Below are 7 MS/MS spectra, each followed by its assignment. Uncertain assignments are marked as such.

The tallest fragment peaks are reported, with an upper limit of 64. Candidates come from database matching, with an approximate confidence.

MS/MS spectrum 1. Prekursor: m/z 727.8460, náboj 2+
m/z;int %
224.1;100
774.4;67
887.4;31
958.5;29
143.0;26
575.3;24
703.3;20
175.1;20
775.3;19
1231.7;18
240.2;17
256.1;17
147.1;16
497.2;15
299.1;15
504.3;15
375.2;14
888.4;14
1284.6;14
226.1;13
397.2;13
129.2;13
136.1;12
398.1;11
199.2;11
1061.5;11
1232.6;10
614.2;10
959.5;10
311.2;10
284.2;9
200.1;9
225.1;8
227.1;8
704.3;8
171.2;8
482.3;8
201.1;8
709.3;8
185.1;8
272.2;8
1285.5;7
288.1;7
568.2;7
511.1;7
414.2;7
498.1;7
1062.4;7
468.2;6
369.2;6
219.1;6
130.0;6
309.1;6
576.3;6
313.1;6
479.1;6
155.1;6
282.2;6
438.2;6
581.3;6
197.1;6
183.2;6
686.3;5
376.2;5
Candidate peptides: {"(+42.01)-KKT(+79.97)PSGT(+79.97)ALPPR": 0.45, "(+42.01)-KKT(+79.97)PS(+79.97)GTALPPR": 0.35, "(+42.01)-KKTPS(+79.97)GT(+79.97)ALPPR": 0.15}
Source protein: Aryl hydrocarbon receptor repressor (Ahrr, Q3U1U7)
Residues: 249-260
Peak annotations for the leading candidate: 774.4 [y7-NH3]; 143.0 [a1]; 703.3 [b6-H2O]; 175.1 [y1]; 775.3 [y7-NH3 13C]; 299.1 [b2]; 1284.6 [y11]; 171.2 [b1]; 482.3 [y4]; 272.2 [y2]; 1285.5 [y11 13C]; 369.2 [y3]; 282.2 [b2-NH3]; 438.2 [b8-H3PO4 2+]

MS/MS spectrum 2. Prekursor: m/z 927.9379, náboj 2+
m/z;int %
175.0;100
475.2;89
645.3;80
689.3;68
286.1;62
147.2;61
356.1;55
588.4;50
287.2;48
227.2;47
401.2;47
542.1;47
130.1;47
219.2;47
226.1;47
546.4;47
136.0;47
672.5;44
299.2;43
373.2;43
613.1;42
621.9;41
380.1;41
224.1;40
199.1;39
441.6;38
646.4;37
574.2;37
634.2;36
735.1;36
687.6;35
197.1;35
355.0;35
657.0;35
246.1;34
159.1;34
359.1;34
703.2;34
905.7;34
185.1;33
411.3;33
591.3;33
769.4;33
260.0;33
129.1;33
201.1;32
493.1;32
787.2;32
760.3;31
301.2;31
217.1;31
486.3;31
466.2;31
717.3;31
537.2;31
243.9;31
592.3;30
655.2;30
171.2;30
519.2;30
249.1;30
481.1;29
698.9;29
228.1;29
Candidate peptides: {"S(+79.97)YTT(+79.97)AASVQVLVSQLK": 0.20, "S(+79.97)YT(+79.97)TAASVQVLVSQLK": 0.15, "S(+79.97)Y(+79.97)TTAASVQVLVSQLK": 0.15, "S(+79.97)YTTAAS(+79.97)VQVLVSQLK": 0.10}
Peak annotations for the leading candidate: 475.2 [y4]; 147.2 [y1]; 136.0 [imm. Y]; 613.1 [b4]; 574.2 [y5]; 687.6 [y6]

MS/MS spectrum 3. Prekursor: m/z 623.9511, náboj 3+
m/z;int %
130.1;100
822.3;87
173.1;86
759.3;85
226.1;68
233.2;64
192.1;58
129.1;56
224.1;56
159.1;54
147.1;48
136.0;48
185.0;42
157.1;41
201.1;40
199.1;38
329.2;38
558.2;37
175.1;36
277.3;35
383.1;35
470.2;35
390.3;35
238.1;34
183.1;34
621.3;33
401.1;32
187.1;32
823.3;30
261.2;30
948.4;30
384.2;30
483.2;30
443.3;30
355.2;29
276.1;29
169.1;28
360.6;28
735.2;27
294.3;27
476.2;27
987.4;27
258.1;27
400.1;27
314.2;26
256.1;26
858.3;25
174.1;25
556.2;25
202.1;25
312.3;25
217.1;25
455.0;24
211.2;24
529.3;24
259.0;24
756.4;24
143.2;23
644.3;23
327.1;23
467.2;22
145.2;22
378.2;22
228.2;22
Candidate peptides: no confident match

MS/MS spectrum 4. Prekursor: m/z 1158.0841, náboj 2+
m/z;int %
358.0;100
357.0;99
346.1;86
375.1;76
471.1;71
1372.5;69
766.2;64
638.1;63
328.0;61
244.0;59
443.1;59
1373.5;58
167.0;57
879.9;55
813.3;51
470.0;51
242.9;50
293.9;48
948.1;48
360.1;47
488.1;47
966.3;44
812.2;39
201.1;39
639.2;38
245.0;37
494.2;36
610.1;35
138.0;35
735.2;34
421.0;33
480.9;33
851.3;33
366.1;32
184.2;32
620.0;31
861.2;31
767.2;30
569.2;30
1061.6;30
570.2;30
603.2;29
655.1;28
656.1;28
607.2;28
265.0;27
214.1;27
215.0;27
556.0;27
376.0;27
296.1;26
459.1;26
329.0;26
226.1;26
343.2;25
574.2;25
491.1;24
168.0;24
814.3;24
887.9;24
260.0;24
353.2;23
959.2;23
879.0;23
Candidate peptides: unassigned

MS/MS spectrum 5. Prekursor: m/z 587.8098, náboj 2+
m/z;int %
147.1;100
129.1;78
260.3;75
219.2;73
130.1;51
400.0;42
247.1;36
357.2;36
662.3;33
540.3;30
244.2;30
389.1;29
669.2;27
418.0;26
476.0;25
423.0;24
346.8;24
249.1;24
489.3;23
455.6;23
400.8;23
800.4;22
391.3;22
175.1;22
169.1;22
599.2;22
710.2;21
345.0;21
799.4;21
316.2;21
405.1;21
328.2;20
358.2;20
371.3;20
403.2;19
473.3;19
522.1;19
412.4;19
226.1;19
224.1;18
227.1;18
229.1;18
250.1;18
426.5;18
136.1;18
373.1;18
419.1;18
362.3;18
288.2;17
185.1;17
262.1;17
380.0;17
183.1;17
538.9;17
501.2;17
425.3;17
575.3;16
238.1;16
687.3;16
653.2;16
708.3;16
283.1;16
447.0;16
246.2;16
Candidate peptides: {"FKINPS(+79.97)FLK with an M+1 precursor": 0.90, "VFEHSSVELK": 0.05}
Modifications: phosphorylation on S6
Bond coverage: 2 of 8
Order not fixed by the main ion series: F1-F7
Peak annotations for the leading candidate: 147.1 [y1]; 129.1 [y1-H2O]; 260.3 [y2]; 800.4 [y7-H3PO4]; 371.3 [b3-H2O]; 687.3 [y6-H3PO4]

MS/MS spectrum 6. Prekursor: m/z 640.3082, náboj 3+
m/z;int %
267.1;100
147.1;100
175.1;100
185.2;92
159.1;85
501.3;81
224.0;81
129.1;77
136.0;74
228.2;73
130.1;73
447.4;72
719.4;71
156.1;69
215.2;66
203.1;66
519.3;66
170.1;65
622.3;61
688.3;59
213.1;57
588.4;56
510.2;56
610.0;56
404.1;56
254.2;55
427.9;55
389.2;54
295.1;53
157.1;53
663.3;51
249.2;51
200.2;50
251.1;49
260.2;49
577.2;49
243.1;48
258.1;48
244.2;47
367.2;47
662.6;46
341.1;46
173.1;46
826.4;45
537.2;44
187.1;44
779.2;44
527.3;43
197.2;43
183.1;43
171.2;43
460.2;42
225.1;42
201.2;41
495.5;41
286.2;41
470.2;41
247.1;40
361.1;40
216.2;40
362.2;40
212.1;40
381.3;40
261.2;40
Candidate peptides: {"Y(+79.97)C(+57.02)PSVEC(+57.02)RVVSQLIK with an M+1 precursor": 0.50, "YC(+57.02)PS(+79.97)VEC(+57.02)RVVSQLIK with an M+1 precursor": 0.15}
Peak annotations for the leading candidate: 147.1 [y1]; 501.3 [y4]; 129.1 [y1-H2O]; 588.4 [y5]; 404.1 [b2]; 260.2 [y2]

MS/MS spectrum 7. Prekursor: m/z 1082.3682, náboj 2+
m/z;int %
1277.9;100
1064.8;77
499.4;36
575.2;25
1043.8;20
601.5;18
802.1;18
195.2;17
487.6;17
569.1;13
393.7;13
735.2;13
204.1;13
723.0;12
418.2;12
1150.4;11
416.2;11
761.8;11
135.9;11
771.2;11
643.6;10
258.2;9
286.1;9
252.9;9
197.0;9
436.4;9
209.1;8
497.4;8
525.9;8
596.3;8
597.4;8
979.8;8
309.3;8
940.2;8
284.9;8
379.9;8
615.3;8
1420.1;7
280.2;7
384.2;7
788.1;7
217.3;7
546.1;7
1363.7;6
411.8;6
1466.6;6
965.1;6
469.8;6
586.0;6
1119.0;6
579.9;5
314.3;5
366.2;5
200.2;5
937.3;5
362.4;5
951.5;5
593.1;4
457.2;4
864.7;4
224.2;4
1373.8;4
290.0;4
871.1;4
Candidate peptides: no reliable match

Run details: Source species: Mus musculus. Recorded on Orbitrap Fusion Lumos. Fragment tolerance: 0.5 m/z.